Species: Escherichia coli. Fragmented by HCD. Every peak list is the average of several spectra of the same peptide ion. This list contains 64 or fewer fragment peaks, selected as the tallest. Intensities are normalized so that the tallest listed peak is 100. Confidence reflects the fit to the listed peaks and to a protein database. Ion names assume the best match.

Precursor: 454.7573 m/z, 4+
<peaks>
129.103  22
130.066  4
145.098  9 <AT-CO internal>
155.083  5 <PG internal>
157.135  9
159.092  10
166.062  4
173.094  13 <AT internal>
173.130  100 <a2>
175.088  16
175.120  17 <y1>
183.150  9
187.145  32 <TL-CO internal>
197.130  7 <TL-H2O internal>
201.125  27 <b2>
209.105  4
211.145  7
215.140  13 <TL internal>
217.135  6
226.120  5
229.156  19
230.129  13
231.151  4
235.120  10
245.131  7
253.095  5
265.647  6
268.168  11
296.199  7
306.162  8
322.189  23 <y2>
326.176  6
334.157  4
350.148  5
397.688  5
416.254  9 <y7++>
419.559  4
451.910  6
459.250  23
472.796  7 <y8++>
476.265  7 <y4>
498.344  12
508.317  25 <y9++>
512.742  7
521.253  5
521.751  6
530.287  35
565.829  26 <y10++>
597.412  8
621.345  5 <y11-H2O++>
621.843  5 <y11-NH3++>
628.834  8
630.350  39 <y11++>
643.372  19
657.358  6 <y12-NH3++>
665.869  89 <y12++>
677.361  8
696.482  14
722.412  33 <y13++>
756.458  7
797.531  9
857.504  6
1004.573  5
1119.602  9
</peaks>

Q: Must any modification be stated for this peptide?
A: None to report.

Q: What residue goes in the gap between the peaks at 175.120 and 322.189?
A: The distance between the peaks is 147.069, which fits the residue mass of phenylalanine (F), 147.068.

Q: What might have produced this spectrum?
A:
* SLATLAEDALAKRPGFR: 0.99